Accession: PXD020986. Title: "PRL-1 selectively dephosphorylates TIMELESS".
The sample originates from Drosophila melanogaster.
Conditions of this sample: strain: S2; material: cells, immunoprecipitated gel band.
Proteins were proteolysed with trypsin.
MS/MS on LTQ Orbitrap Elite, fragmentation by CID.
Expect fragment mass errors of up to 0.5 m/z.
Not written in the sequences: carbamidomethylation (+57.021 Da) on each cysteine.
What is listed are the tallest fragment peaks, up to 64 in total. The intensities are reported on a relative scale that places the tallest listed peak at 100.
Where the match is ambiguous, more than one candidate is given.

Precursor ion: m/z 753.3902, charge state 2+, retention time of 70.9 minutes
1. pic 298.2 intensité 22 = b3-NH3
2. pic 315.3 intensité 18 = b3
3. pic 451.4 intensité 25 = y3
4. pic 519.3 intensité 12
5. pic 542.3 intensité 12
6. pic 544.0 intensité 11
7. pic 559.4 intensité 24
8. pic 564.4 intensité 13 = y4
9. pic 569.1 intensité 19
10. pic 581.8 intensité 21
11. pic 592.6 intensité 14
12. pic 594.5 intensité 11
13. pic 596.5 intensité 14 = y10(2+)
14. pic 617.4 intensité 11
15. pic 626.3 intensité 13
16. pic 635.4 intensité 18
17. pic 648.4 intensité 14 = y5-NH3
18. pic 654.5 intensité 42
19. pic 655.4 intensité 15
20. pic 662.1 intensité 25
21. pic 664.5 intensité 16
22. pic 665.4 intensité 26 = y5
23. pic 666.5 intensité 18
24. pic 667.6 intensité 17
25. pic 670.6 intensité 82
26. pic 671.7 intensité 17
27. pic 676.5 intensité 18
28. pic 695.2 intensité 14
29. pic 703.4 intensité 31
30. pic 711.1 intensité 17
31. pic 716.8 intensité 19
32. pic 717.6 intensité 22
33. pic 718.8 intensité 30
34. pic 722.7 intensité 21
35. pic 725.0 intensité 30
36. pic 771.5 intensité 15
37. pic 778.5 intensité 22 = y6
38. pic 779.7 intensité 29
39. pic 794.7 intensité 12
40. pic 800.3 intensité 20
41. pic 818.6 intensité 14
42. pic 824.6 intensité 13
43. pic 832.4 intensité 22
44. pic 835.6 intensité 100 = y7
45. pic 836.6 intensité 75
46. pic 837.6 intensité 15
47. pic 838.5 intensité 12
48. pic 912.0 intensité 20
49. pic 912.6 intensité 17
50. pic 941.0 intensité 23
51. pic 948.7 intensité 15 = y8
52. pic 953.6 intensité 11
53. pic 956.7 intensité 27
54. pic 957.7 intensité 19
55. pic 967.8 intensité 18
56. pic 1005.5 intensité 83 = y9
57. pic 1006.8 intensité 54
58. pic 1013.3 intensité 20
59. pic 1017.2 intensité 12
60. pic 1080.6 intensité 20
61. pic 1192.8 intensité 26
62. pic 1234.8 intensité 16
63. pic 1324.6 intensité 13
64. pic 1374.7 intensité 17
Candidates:
1. ANEWGLGLTLFER, probability 99%
Calculated monoisotopic mass: 1504.7674 Da
Error: -1.0 ppm
Share of listed intensity explained: 24%
Bonds covered: 8 of 12
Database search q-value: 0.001
Measured neutral mass: 1504.766 Da